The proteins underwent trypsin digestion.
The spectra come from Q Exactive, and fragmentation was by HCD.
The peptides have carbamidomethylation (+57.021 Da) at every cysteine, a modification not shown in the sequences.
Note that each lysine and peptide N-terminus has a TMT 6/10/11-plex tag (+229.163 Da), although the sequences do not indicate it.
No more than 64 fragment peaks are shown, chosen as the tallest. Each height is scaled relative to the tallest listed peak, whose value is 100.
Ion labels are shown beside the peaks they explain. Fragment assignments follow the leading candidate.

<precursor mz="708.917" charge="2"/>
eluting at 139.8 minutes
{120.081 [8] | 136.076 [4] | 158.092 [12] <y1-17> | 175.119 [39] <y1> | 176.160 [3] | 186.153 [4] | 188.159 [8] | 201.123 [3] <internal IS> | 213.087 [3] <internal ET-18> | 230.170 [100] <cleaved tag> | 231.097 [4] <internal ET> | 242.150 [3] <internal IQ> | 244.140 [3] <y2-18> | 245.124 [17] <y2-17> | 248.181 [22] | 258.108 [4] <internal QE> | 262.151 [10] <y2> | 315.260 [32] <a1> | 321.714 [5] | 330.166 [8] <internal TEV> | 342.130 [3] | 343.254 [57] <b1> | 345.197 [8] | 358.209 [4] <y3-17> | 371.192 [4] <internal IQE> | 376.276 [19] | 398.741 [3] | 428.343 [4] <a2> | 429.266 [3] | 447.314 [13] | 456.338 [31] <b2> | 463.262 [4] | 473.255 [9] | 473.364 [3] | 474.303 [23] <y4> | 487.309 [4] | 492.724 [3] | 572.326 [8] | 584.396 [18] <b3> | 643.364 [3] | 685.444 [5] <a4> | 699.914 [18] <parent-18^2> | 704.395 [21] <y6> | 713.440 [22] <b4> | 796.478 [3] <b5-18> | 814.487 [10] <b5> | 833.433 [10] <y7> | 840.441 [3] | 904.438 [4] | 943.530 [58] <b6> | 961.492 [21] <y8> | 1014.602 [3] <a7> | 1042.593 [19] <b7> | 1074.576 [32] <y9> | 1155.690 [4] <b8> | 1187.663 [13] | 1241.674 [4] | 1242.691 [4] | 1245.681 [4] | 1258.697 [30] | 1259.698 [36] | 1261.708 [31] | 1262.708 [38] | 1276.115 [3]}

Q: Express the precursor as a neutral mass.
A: With 1.00728 as the proton mass, (m/z − 1.00728) × 2 = 1415.819 Da.

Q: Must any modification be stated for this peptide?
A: None.

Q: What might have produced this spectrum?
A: LIQETEVISR
Certainty: firm, 99%

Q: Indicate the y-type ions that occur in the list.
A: y1, y2, y4, y6, y7, y8 and y9.